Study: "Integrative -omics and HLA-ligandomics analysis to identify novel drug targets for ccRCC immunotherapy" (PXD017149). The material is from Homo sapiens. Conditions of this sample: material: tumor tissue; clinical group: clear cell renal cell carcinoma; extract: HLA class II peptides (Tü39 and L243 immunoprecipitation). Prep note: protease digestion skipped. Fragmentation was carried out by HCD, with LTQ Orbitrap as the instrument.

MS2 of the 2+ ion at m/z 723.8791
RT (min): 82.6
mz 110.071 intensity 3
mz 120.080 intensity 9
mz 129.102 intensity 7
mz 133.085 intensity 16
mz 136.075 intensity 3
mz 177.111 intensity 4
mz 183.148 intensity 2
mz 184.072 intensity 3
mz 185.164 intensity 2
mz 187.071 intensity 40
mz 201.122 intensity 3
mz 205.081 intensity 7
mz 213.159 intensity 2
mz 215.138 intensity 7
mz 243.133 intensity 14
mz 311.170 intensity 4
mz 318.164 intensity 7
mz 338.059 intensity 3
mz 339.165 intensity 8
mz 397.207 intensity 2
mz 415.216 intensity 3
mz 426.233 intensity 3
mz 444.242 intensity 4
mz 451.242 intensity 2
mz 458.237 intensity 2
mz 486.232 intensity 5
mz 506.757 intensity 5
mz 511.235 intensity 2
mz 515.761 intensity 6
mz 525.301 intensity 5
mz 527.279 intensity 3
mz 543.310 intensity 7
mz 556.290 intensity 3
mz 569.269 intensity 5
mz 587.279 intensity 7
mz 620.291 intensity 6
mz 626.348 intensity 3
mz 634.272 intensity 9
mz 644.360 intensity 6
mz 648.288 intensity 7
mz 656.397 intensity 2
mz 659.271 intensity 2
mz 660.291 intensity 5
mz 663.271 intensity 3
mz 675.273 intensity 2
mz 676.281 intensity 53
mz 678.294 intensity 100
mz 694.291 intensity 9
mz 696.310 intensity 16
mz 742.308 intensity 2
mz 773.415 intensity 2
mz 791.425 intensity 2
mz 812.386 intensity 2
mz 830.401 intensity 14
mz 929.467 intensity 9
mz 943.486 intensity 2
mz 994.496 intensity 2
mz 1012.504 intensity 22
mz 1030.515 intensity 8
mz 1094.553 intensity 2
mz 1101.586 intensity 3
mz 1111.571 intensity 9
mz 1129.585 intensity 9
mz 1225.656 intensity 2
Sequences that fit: {"[Gln->pyro-Glu]-QNLFTKDVTVIEG": "firm, 99%"}
Mods: cyclisation to pyroglutamate on the N-terminus
Molecular formula: C65H103N15O22
Theoretical neutral mass: 1445.7402 Da
Bonds covered: 8 of 12
From protein: Cell adhesion molecule 1 (CADM1, Q9BY67)
Location: 45-57
Protein's organism: Homo sapiens
Order not shown by the fragments: Q1-L3, K6-D7, E12-G13
Ions assigned: 120.080 (imm. F) | 187.071 (y2-H2O) | 205.081 (y2) | 311.170 (a3) | 318.164 (y3) | 339.165 (b3) | 415.216 (int DVTV) | 444.242 (int TKDV) | 458.237 (a4) | 486.232 (b4) | 506.757 (b9-H2O++) | 515.761 (b9++) | 556.290 (b10-H2O++) | 569.269 (b5-H2O) | 587.279 (b5) | 812.386 (b7-H2O) | 830.401 (b7) | 929.467 (b8) | 1012.504 (b9-H2O) | 1030.515 (b9) | 1101.586 (a10) | 1111.571 (b10-H2O) | 1129.585 (b10)